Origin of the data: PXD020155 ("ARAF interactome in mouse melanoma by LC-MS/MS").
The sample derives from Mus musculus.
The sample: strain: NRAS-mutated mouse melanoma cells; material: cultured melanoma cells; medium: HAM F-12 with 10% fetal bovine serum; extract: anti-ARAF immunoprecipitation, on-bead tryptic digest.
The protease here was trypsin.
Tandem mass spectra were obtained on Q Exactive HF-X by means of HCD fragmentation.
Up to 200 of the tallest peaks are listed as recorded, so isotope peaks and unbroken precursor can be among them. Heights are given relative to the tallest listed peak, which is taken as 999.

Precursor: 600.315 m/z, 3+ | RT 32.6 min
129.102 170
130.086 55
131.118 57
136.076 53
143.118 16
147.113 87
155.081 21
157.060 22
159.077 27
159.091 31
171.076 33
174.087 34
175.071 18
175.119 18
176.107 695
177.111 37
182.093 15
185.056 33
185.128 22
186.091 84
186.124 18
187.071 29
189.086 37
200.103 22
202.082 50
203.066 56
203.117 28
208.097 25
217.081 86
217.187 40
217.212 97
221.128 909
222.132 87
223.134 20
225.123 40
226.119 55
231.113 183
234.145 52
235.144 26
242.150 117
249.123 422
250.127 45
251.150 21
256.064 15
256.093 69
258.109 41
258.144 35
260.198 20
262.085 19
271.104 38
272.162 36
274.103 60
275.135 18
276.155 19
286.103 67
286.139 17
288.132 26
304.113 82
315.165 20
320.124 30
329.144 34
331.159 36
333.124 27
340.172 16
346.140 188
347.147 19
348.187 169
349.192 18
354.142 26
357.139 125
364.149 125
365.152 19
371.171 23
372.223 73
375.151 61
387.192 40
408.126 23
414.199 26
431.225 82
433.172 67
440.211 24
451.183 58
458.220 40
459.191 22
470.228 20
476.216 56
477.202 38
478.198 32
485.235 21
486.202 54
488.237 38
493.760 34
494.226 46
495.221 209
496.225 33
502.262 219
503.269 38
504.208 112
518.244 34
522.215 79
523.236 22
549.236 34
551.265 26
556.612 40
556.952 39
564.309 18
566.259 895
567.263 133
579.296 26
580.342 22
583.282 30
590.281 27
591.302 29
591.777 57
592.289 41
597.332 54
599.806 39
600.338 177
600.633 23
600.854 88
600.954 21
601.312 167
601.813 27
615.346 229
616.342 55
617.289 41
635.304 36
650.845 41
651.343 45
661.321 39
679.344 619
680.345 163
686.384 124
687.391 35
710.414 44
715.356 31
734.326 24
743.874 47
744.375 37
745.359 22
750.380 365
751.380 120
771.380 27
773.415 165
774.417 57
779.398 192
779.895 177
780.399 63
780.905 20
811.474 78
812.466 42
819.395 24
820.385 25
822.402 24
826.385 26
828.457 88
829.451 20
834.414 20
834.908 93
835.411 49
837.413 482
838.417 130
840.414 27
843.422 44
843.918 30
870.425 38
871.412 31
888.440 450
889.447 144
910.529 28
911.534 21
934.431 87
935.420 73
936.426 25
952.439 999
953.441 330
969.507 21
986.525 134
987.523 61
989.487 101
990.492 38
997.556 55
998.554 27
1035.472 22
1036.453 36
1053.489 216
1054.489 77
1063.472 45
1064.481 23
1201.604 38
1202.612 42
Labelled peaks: 147.113 (y1), 276.155 (y2), 986.525 (y8), 493.760 (y8^2), 1201.604 (y10), 650.845 (y11^2), 715.356 (y12^2), 743.874 (y13^2), 779.398 (y14^2), 843.422 (y15^2), 242.150 (b2), 129.102 (y1-H2O), 130.086 (y1-NH3), 258.144 (y2-H2O), 315.165 (y5-NH3^2), 969.507 (y8-NH3), 834.414 (y15-H2O^2), 834.908 (y15-NH3^2), 225.123 (b2-NH3), 651.343 (y11^2+i), 744.375 (y13^2+i), 779.895 (y14^2+i), 780.399 (y14^2+2i), 780.905 (y14^2+3i), 835.411 (y15-NH3^2+i), 843.918 (y15^2+i), 987.523 (y8+i), 1202.612 (y10+i)
First choice: IQAGEVSQPSREQLEK (highly likely, 90%)
PTMs: none
Calculated monoisotopic mass: 1797.9221 Da
Bond coverage: 9 of 15
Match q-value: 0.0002
Protein: Partner of Y14 and mago (Pym1, Q8CHP5)
Protein's organism: Mus musculus
Likely co-fragmented peptide: FTDSAIAM(+15.99)NSK [z=2] - 234.145 (y2), 249.123 (b2), 348.187 (y3), 364.149 (b3), 451.183 (b4), 495.221 (y4), 522.215 (b5), 566.259 (y5), 635.304 (b6), 679.344 (y6), 750.380 (y7), 837.413 (y8), 952.439 (y9), 1053.489 (y10)